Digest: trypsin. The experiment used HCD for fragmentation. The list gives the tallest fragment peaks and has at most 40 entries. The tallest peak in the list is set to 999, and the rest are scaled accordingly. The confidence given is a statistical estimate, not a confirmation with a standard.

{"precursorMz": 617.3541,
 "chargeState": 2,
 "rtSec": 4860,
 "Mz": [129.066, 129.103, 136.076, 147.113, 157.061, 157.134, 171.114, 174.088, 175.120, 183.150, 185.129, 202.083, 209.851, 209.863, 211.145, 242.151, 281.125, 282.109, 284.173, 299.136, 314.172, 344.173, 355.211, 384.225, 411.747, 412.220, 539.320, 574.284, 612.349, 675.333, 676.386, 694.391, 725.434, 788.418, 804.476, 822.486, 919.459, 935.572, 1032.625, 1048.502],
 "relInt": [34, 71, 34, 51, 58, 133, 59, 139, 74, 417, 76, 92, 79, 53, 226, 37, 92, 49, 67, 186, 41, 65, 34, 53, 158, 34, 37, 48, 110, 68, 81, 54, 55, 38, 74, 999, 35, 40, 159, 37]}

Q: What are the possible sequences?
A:
- NSPIPLGSLAHK: firm

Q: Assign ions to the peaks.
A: 147.113 = y1+ +K, 284.173 = y2+ +H, 355.211 = y3+ +A, 612.349 = y6+ +GSL, 725.434 = y7+ +L, 822.486 = y8+ +P, 411.747 = y8++, 935.572 = y9+ +I, 1032.625 = y10+ +P, 202.083 = b2+ +NS, 299.136 = b3+ +P, 412.220 = b4+ +I, 129.103 = y1-H2O+, 804.476 = y8-H2O+, 281.125 = b3-H2O+, 282.109 = b3-NH3+, 174.088 = a2+, 384.225 = a4+, 157.134 = int LA-CO, 171.114 = int LG, 183.150 = int PI-CO, 185.129 = int LA, 211.145 = int PI, 539.320 = int PLGSLA

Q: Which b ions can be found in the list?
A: b2, b3 and b4.

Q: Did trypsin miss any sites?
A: Missed sites: 0.

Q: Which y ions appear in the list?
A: y1, y2, y3, y6, y7, y8, y9 and y10.